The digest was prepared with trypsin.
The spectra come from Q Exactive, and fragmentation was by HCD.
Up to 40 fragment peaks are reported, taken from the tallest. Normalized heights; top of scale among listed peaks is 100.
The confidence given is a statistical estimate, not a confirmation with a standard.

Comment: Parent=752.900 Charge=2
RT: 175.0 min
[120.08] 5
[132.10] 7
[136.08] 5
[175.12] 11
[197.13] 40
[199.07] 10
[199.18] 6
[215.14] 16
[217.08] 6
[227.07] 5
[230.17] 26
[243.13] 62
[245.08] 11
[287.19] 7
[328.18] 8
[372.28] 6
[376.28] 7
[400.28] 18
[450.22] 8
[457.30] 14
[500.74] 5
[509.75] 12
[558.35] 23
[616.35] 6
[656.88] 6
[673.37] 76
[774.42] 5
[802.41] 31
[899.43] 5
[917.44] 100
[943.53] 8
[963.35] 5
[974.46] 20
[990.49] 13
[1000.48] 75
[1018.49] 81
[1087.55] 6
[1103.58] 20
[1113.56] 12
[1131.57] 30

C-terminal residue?
L/I, that is, leucine or isoleucine.

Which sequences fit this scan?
{"[+229.1629]-GLGTDEDTLIEI": 0.99}

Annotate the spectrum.
132.10 (y1) | 287.19 (b1) | 400.28 (b2) | 457.30 (b3) | 558.35 (b4) | 673.37 (b5) | 802.41 (b6) | 917.44 (b7) | 1018.49 (b8) | 1131.57 (b9) | 243.13 (y2-18) | 899.43 (b7-18) | 1000.48 (b8-18) | 1113.56 (b9-18) | 372.28 (a2) | 774.42 (a6) | 990.49 (a8) | 1103.58 (a9) | 197.13 (int. TL-18) | 199.07 (int. TD-18) | 215.14 (int. TL) | 217.08 (int. TD) | 227.07 (int. DE-18) | 245.08 (int. DE) | 230.17 (cleaved tag)